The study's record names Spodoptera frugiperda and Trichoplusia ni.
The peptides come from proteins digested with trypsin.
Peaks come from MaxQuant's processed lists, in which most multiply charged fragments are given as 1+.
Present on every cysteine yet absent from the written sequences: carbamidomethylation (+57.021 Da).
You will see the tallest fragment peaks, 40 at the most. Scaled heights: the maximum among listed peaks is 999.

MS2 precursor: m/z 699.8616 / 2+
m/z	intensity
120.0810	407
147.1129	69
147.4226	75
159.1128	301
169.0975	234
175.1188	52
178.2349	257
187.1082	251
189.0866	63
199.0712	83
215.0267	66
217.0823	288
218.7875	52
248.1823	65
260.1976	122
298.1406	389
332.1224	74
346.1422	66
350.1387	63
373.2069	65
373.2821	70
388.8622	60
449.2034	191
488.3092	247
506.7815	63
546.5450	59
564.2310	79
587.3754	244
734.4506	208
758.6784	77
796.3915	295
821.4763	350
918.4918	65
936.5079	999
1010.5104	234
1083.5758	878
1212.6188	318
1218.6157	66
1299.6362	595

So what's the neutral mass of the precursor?
Result 1397.709 Da; calc: (m/z − 1.00728) × 2.

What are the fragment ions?
147.1129 [y1+], 260.1976 [y2+], 373.2821 [y3+], 488.3092 [y4+], 587.3754 [y5+], 734.4506 [y6+], 821.4763 [y7+], 936.5079 [y8+], 1083.5758 [y9+], 1212.6188 [y10+], 187.1082 [b2+], 918.4918 [y8-H2O+], 169.0975 [b2-H2O+], 298.1406 [b3-H2O+], 159.1128 [a2+], 189.0866 [int SE-CO], 199.0712 [int SE-H2O], 217.0823 [int SE], 332.1224 [int FDS-H2O], 350.1387 [int FDS], 449.2034 [int DSFV], 120.0810 [imm. F]

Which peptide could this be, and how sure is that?
VSEFDSFVDILK
Confidence in the match: confident, 99%
Not ruled out: n/a

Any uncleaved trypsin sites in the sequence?
Missed cleavages: none.

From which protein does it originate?
Transmembrane protein 170A (LOC113501140, A0A7E5WBC9, Trichoplusia ni), residues 10 to 21.

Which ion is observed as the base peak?
m/z 936.5079 is y8+: the last 8 residues (DSFVDILK), charge 1+.